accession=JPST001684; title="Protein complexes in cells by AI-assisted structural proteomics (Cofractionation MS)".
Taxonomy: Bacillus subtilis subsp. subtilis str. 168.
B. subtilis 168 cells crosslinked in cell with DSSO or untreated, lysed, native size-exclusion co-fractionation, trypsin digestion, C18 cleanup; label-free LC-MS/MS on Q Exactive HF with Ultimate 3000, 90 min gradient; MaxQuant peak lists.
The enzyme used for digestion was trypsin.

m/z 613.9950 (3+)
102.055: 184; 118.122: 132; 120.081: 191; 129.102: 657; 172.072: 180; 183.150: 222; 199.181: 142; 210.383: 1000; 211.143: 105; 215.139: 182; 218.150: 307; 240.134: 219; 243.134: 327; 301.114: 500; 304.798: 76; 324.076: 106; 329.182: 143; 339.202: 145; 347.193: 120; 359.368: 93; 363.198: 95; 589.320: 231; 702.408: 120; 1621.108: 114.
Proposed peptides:
1. NGEPIQTGDLLLEIEKA - high, 90%
Explained intensity: 35%
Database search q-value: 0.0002
Protein match: Pyruvate carboxylase (pyc, Q9KWU4)
Residues: 1132-1148
Organism: Bacillus subtilis
Order not shown by the fragments: N1-G2, P4-L11, E13-I14, K16-A17
Fragment matches:
102.055: 184 (imm E); 118.122: 132 (?); 120.081: 191 (?); 129.102: 657 (?); 172.072: 180 (b2); 183.150: 222 (?); 199.181: 142 (?); 210.383: 1000 (?); 211.143: 105 (?); 215.139: 182 (?); 218.150: 307 (y2); 240.134: 219 (?); 243.134: 327 (?); 301.114: 500 (b3); 304.798: 76 (?); 324.076: 106 (?); 329.182: 143 (y3-18); 339.202: 145 (internal-PIQ); 347.193: 120 (y3); 359.368: 93 (?); 363.198: 95 (?); 589.320: 231 (y5); 702.408: 120 (y6); 1621.108: 114 (?).